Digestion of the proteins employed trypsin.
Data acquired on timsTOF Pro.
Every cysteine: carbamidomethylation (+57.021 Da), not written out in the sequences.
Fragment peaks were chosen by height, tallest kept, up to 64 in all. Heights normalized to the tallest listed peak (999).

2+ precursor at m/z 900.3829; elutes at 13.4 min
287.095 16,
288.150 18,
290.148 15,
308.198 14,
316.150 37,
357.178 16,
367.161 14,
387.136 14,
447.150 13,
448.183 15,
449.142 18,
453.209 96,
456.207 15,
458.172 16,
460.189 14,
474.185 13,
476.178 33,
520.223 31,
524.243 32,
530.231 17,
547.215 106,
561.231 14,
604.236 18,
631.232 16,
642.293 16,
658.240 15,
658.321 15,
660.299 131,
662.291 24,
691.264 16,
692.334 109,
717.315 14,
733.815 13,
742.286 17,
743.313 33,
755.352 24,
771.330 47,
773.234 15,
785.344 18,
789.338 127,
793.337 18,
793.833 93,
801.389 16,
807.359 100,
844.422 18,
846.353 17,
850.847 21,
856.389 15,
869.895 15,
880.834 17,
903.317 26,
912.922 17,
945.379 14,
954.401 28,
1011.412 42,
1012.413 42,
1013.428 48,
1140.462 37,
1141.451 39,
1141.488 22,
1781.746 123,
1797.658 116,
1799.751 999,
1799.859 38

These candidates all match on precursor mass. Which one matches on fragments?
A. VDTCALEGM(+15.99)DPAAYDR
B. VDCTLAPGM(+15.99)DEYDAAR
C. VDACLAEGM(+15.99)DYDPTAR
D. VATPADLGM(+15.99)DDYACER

VDTCALEGM(+15.99)DPAAYDR, candidate A. Match counts for b and y ions: 16 for A, 5 for B, 2 for C and 1 for D.

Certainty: 0.99
Matched peaks:
288.150	a(3)
290.148	y(2)
316.150	b(3)
448.183	a(4)
453.209	y(3)
458.172	b(4)-H2O
476.178	b(4)
524.243	y(4)
547.215	b(5)
642.293	b(6)-H2O
660.299	b(6)
692.334	y(6)
733.815	y(13)-H2O 2+
771.330	b(7)-H2O
789.338	b(7)
793.337	y(14) 2+
807.359	y(7)
846.353	b(8)
850.847	y(15) 2+
954.401	y(8)
1011.412	y(9)
1012.413	y(9) iso1
1140.462	y(10)
1799.751	prec